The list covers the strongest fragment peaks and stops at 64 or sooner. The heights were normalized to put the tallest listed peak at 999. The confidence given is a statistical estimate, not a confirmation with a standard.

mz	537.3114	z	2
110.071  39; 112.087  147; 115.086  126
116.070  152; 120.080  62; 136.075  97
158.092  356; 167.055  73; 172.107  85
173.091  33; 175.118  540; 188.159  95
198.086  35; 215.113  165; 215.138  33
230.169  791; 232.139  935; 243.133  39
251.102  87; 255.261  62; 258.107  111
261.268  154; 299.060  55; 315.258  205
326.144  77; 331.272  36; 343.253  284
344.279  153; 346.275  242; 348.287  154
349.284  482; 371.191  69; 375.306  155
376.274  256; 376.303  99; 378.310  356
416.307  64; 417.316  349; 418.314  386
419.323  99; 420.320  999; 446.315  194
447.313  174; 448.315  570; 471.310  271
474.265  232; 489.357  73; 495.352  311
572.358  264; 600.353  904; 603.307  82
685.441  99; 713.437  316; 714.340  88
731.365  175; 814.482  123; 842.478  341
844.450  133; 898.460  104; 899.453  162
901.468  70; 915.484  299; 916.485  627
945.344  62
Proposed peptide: [+229.1629]-LQELEGR (secure, 99%)
Calculated mass: 1072.6080 Da; Explained intensity: 44%; Cleavages seen: 6 of 6; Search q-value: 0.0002; Protein match: Uncharacterized protein (CHLRE_12g522150v5, A0A2K3D452)
Peak identities: 112.087 imm(R-17) | 158.092 y1-17 | 175.118 y1 | 215.113 y2-17 | 230.169 intact tag | 232.139 y2 | 315.258 a1 | 343.253 b1 | 371.191 int(QEL) | 471.310 b2 | 474.265 y4 | 572.358 a3 | 600.353 b3 | 603.307 y5 | 685.441 a4 | 713.437 b4 | 714.340 y6-17 | 731.365 y6 | 814.482 a5 | 842.478 b5

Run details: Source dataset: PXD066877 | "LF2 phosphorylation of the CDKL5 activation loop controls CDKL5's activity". Source species: Chlamydomonas reinhardtii. Recorded for this sample: method: TMT 6-plex, Q Exactive Plus. Enzymatic digestion was performed using trypsin. Method used for fragmentation: HCD.